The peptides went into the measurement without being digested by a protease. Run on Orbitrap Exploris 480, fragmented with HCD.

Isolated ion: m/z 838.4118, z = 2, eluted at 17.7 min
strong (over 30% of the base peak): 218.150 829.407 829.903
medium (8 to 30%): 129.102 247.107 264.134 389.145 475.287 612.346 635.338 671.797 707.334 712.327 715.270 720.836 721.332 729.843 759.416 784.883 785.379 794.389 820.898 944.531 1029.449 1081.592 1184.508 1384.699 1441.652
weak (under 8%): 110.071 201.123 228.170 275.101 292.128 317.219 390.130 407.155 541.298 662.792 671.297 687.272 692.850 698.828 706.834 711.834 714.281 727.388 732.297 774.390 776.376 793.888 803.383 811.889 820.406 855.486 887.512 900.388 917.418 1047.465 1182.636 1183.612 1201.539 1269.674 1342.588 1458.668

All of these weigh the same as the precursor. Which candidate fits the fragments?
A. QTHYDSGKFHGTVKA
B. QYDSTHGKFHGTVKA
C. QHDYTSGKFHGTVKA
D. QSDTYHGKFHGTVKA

QYDSTHGKFHGTVKA, choice B.

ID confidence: 99%
Peak annotations: 218.150 y2, 317.219 y3, 475.287 y5, 612.346 y6, 759.416 y7, 887.512 y8, 944.531 y9, 1081.592 y10, 541.298 y10^2, 1182.636 y11, 1269.674 y12, 635.338 y12^2, 1384.699 y13, 692.850 y13^2, 774.390 y14^2, 292.128 b2, 407.155 b3, 732.297 b6, 917.418 b8, 1201.539 b10, 1458.668 b13, 729.843 b13^2, 793.888 b14^2, 201.123 y2-NH3, 275.101 b2-NH3, 389.145 b3-H2O, 390.130 b3-NH3, 714.281 b6-H2O, 715.270 b6-NH3, 900.388 b8-NH3, 1047.465 b9-NH3, 1184.508 b10-NH3, 1342.588 b12-NH3, 671.297 b12-H2O^2, 671.797 b12-NH3^2, 1441.652 b13-NH3, 720.836 b13-H2O^2, 721.332 b13-NH3^2, 784.883 b14-H2O^2, 785.379 b14-NH3^2, 264.134 a2, 829.407 parent-H2O^2, 829.903 parent-NH3^2, 228.170 internal VK, 110.071 Imm-H, 794.389 b14^2 M+1